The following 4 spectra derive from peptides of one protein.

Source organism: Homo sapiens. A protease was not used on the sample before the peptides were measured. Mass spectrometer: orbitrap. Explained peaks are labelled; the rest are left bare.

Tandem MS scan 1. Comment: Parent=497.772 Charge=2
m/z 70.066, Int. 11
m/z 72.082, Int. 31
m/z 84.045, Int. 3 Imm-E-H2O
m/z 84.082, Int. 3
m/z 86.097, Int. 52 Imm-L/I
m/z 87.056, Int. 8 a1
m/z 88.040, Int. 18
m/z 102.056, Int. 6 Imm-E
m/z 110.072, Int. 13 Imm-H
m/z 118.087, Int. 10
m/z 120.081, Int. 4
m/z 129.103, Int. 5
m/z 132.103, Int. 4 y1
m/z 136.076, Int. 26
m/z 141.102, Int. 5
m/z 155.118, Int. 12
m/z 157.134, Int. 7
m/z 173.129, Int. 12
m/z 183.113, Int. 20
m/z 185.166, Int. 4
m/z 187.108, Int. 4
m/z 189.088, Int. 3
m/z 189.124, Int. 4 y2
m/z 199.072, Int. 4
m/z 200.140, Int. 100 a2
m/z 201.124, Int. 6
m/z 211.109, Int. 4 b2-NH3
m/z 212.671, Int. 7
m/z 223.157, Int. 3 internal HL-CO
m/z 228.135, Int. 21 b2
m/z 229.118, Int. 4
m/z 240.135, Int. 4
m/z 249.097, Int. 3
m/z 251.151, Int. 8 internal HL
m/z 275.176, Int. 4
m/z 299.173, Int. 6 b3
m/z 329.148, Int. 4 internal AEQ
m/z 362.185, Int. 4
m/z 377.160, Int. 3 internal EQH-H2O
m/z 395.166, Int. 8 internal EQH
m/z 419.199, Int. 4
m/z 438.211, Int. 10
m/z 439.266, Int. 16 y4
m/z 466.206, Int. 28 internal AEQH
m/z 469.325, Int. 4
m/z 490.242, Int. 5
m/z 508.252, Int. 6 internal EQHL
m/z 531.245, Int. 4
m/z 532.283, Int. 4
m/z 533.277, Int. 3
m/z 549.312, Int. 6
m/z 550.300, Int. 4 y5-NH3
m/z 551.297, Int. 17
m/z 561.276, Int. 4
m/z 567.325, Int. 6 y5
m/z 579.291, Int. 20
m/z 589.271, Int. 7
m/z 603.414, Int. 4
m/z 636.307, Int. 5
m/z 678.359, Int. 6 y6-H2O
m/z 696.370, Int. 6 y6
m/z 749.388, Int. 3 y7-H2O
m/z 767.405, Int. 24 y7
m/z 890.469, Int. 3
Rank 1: NLAEQHLGL
ID confidence: 0.99

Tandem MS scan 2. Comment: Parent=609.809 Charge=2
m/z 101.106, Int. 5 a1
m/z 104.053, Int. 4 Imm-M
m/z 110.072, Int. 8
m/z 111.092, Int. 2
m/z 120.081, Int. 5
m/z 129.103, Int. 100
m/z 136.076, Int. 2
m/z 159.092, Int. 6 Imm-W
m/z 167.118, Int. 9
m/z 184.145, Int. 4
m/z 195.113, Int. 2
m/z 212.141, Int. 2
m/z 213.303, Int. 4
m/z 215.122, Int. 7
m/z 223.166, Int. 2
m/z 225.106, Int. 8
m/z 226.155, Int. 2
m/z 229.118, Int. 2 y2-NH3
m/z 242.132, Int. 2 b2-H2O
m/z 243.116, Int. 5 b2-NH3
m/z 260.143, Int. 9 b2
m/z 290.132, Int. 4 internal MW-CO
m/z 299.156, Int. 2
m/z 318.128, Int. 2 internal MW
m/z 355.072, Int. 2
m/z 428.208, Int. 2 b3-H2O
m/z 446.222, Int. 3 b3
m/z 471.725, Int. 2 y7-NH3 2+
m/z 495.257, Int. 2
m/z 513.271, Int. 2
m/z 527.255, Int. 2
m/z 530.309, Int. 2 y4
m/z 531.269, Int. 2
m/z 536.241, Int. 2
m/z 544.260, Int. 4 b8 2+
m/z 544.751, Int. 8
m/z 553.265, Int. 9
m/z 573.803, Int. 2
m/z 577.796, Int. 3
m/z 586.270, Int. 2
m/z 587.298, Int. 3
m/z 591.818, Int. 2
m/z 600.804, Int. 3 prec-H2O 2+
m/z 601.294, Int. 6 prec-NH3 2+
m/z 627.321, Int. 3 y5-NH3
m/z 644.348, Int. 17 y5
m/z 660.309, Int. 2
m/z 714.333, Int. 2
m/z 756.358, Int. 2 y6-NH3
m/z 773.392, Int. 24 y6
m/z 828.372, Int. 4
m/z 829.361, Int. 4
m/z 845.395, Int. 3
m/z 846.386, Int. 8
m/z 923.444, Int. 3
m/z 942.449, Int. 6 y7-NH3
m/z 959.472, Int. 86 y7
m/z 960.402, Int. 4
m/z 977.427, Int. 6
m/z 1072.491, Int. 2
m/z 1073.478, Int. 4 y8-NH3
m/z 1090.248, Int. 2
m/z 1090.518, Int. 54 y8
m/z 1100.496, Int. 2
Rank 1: KMWENRQNL
ID confidence: 0.99

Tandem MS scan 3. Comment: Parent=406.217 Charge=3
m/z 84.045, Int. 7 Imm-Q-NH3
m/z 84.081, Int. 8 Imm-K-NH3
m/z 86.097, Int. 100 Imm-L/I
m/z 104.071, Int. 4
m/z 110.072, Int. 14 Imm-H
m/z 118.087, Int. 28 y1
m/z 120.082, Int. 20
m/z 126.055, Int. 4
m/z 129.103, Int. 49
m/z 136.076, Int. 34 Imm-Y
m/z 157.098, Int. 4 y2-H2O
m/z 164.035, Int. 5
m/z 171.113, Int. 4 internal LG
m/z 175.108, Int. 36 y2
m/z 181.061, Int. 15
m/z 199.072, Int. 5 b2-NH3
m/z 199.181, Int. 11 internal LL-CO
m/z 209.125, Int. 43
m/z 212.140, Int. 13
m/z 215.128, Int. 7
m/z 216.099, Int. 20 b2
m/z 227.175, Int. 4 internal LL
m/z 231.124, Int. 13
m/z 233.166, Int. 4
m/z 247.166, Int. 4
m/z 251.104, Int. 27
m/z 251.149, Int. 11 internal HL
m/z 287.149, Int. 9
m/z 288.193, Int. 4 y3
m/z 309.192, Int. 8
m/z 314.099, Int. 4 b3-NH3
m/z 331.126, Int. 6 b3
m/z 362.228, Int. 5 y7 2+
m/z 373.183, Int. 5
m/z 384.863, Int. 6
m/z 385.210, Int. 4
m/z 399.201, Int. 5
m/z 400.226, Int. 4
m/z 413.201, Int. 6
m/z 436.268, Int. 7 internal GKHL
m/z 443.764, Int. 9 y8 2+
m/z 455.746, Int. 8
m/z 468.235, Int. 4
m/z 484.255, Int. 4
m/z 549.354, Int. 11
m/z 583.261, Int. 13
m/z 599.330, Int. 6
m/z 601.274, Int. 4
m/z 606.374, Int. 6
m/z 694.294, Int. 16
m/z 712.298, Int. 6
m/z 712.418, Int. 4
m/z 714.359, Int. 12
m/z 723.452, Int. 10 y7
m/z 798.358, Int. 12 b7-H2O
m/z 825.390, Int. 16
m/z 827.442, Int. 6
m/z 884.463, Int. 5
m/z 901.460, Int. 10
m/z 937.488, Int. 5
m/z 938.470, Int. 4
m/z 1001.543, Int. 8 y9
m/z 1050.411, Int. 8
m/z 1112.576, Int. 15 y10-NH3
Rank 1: SQDYGKHLLGV
ID confidence: 0.99

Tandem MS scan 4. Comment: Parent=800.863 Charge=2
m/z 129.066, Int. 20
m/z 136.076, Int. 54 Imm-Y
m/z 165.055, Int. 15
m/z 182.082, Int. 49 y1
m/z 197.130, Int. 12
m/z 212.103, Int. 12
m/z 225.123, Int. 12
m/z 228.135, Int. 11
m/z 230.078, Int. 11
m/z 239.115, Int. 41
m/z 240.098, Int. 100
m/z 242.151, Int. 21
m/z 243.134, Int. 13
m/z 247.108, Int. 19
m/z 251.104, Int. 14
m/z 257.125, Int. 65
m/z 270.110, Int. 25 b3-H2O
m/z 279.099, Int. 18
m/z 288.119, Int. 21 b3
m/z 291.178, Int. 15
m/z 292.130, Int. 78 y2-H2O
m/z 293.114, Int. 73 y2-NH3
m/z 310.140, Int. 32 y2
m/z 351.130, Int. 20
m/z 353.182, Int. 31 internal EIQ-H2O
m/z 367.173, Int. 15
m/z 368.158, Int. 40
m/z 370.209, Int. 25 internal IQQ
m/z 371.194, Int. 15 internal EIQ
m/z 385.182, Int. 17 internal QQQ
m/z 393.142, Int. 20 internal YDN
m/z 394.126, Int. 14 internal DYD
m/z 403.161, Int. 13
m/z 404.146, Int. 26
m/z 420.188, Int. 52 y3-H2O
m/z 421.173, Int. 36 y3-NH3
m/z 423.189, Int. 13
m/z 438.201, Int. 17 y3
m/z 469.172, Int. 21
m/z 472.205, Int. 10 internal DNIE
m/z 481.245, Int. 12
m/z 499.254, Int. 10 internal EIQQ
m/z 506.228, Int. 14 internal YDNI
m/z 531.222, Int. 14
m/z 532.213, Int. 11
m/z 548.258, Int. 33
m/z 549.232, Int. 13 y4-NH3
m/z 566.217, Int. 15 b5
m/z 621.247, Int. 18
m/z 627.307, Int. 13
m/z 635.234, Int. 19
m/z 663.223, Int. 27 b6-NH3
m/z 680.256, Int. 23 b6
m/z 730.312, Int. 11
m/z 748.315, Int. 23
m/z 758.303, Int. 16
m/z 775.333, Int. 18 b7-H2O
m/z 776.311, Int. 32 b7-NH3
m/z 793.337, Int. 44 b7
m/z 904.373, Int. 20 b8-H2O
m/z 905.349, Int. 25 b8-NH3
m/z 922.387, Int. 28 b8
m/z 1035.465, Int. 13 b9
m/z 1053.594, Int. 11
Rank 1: ATDYDNIEIQQQY
ID confidence: 0.99

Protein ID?
Spectrin beta chain, non-erythrocytic 1 (SPTBN1, Q01082).